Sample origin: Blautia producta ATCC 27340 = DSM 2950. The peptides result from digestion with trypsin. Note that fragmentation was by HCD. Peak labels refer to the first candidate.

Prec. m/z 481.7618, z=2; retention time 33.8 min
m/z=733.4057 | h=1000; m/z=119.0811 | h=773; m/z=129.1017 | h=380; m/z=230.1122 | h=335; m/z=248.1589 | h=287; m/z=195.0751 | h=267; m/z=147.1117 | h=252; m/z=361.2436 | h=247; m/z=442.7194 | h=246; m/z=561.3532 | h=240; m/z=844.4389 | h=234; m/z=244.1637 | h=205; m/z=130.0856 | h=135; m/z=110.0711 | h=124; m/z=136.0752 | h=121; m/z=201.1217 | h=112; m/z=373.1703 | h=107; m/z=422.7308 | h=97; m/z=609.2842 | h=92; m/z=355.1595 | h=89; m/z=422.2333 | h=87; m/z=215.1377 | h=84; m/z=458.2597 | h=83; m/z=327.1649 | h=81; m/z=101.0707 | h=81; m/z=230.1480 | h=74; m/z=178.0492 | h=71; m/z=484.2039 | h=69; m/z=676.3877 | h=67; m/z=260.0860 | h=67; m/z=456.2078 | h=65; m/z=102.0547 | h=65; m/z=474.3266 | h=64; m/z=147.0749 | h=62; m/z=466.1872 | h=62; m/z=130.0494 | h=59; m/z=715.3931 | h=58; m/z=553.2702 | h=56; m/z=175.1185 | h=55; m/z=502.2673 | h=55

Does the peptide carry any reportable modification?
None.

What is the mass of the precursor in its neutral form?
961.509 Da, calculated as (m/z − 1.00728) × 2.

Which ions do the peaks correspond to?
147.1117	y1 +K
248.1589	y2 +T
361.2436	y3 +L
474.3266	y4 +I
561.3532	y5 +S
676.3877	y6 +D
733.4057	y7 +G
230.1122	b2 +TQ
129.1017	y1-H2O
130.0856	y1-NH3
230.1480	y2-H2O
715.3931	y7-H2O
844.4389	y8-NH3
422.2333	y8-H2O^2
201.1217	internal SI
215.1377	internal LT
260.0860	internal GDS
373.1703	internal GDSI
101.0707	immonium Q

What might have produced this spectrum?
{"TQGDSILTK": 0.99}

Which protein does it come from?
Peptide deformylase (def, A0ABX6JEU2), residues 8 to 16.

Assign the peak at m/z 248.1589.
The peak at m/z 248.1589 belongs to y2, i.e. the last 2 residues (TK), charge 1+.